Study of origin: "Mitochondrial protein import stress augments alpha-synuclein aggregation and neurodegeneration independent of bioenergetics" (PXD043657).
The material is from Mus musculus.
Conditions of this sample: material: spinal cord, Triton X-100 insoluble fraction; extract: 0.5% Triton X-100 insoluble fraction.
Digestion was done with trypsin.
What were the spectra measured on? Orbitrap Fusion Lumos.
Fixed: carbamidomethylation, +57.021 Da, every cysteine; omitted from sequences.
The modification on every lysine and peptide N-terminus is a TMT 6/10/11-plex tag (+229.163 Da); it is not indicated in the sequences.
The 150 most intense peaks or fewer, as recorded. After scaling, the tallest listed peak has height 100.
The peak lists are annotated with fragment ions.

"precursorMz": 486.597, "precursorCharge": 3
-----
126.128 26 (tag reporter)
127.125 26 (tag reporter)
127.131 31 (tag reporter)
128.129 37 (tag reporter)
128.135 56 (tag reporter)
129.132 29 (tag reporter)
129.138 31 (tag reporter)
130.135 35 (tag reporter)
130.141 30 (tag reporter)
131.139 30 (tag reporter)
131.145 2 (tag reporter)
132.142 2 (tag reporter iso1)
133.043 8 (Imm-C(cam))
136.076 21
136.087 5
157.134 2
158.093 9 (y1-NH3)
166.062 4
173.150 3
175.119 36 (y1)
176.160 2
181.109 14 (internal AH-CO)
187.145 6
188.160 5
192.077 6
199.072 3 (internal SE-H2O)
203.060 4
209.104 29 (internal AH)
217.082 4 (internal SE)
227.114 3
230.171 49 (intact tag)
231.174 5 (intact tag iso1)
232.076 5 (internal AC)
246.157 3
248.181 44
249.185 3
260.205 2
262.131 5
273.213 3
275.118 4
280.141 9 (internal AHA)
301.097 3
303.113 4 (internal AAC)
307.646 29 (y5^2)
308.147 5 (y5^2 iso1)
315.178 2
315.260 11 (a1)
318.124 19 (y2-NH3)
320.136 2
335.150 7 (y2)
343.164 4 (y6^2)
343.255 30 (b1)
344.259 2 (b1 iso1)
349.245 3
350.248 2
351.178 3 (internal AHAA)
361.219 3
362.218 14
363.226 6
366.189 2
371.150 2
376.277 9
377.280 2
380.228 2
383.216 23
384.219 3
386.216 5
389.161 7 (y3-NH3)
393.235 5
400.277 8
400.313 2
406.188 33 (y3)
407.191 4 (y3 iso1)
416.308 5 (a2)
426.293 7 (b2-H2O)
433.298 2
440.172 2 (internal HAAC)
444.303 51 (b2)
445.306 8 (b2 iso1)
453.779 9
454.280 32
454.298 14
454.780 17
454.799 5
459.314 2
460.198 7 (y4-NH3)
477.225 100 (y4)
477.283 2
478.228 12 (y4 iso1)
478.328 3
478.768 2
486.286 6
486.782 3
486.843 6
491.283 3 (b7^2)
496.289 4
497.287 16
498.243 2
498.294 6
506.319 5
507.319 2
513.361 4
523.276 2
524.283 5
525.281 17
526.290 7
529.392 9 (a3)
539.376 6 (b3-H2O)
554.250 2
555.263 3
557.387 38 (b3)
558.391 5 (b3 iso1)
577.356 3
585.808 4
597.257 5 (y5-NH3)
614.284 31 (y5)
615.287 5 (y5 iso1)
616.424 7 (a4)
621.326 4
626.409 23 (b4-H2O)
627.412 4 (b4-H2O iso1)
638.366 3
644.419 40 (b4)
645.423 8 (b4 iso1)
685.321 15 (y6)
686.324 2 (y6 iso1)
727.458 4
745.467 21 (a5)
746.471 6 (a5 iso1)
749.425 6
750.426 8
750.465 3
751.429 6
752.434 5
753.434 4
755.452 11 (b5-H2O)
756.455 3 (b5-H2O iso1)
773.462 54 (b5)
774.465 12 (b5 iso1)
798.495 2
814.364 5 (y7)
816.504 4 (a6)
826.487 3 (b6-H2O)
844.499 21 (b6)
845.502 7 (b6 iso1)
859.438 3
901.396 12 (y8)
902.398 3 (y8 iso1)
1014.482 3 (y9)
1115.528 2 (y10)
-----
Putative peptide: LTLSEAHAACR [firm, 99%]
Modified residues: only the fixed ones | Molecular formula: C58[13C]4H105N18[15N]O19S | Explained intensity: 73% | Backbone bonds with an ion: 10 of 10 | Observed mass: 1456.769 Da